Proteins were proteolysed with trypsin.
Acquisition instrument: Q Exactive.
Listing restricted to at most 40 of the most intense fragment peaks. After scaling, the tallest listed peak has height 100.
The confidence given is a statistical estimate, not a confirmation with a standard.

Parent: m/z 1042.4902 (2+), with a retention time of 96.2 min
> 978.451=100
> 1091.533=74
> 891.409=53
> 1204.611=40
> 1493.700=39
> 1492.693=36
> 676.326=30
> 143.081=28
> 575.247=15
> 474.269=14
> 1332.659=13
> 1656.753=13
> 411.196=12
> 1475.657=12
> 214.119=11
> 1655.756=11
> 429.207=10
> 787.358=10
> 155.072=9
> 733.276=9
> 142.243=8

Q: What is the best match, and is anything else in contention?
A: AAANTYC[Carbamidomethyl]QLLSSQSDNNVK (confident)

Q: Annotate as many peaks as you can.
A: 474.269 = y4, 676.326 = y6, 891.409 = y8, 978.451 = y9, 1091.533 = y10, 1204.611 = y11, 1332.659 = y12, 1492.693 = y13, 1655.756 = y14, 143.081 = b2, 214.119 = b3, 429.207 = b5, 787.358 = y7-17, 1475.657 = y13-17, 411.196 = b5-18, 575.247 = b6-17, 1493.700 = y13 M+1, 1656.753 = y14 M+1

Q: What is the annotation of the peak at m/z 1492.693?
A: Ion: y13. m/z: 1492.693. Corresponds to the last 13 residues (CQLLSSQSDNNVK), charge 1+.